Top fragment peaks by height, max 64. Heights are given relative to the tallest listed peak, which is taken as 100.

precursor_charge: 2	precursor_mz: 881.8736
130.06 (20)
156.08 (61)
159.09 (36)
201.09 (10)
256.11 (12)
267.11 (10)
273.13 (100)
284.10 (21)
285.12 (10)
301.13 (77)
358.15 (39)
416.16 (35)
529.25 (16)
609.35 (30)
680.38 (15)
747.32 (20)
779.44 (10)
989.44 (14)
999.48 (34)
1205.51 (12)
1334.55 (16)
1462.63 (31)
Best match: NWGAETDELSMIMEH
Confidence: secure
Not ruled out: none found
Modified residues: none | Molecular formula: C74H111N19O27S2 | Calculated monoisotopic mass: 1761.7338 Da | Precursor mass error: -0.7 ppm | Matched intensity: 81% | From protein: Small ribosomal subunit protein eS12 (RPS12, P48589) | Residues: 125-139 | Taxon: Saccharomyces cerevisiae | Specificity: one end was not made by the enzyme | Residues whose order the peaks leave open: N1-W2, T6-D7, E8-L9, S10-M11
Peak labels: y(1) 156.08, immonium W 159.09, int AE 201.09, y(2)-H2O 267.11, a(2) 273.13, b(2)-NH3 284.10, y(2) 285.12, b(2) 301.13, b(3) 358.15, y(3) 416.16, y(4) 529.25, y(6) 747.32, y(8) 989.44, y(10) 1205.51, y(11) 1334.55, y(13) 1462.63

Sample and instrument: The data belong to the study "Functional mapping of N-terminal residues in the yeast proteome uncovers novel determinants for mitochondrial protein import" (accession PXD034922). The sample under study is from Saccharomyces cerevisiae. The study tests whether N-terminal acetyltransferases NatA, NatB and NatC bind translating ribosomes that make specific sets of proteins, especially mitochondrial precursors for NatC. Protein A-tagged catalytic subunits (Ard1p, Nat3p, Mak3p) were immunoprecipitated by selective translating ribosome affinity purification, with an untagged strain as control. Co-purified proteins were identified by label-free LC-MS/MS in two independent experiments. The peptides come from proteins digested with trypsin. The peptide ions were fragmented by HCD; the mass spectrometer was Q Exactive.